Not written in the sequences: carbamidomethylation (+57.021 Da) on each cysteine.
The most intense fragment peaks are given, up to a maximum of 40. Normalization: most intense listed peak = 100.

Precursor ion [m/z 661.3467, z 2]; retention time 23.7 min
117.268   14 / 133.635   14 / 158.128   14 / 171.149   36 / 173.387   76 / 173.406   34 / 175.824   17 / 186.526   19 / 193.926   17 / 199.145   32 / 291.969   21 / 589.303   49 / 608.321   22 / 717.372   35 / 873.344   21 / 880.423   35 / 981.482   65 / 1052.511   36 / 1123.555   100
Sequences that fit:
1. VVAATYQAASGAGR [strong, 90%]
Modified residues: none
Chemical formula: C56H92N18O19
Theoretical neutral mass: 1320.6786 Da
Precursor error: +0.2 ppm
Matched intensity: 59%
Cleavages seen: 6 of 13
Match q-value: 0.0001
Observed mass: 1320.679 Da
Order not fixed by the main ion series: A8-R14
Interpreted peaks: a2 (171.149), b2 (199.145), y7 (589.303), y8 (717.372), y9 (880.423), y10 (981.482), y11 (1052.511), y12 (1123.555)

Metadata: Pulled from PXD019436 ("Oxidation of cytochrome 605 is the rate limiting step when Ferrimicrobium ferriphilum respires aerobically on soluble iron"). Biological source: Ferrimicrobium acidiphilum DSM 19497. Experimental condition: run type: fraction series; strain: DSM 19497; material: cells; fraction: basic reverse phase fraction 02. Protein cleavage by trypsin. Fragmentation by HCD; spectra measured on Orbitrap Fusion.